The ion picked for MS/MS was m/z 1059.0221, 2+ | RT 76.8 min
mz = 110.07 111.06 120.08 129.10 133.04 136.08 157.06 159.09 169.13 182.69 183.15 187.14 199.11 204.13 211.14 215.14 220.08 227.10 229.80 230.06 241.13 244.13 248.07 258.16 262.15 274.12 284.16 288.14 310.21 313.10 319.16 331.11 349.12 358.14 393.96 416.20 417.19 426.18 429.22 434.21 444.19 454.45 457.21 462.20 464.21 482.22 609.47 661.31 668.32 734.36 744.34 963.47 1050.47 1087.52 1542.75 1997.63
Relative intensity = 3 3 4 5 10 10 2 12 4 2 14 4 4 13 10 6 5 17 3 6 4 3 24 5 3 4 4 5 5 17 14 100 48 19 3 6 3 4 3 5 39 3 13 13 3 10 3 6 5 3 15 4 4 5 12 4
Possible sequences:
  C[Carbamidomethyl]STIIPEMVGFTISVYN[Deamidated]GK - fairly high, 90%
Intensity explained: 75% | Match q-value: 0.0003 | Observed mass: 2116.030 Da | Order taken from the database: C1-S2, P6-I13, S14-V15, G18-K19
Labelled peaks: y2 = 204.13, y3 = 319.16, y4 = 482.22, y6 = 668.32, y14 = 1542.75, b2 = 248.07, b3 = 349.12, b4 = 462.20, y1-H2O = 129.10, y4-H2O = 464.21, b2-H2O = 230.06, b3-H2O = 331.11, b4-H2O = 444.19, a1 = 133.04, a2 = 220.08, a4 = 434.21, int. IP-CO = 183.15, int. TI-CO = 187.14, int. PE-CO = 199.11, int. IP = 211.14, int. TI = 215.14, int. PE = 227.10, int. MVG = 288.14, int. PEM = 358.14, int. PEMV = 457.21, imm. F = 120.08, imm. Y = 136.08

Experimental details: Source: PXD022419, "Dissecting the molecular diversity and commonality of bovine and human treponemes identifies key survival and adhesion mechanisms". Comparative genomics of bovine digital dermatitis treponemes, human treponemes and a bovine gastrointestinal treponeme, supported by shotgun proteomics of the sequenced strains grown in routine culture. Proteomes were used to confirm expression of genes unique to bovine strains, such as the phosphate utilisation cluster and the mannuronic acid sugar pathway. Sample conditions: material: cell pellet. Proteins were subjected to digestion with trypsin. Acquisition was done on Q Exactive.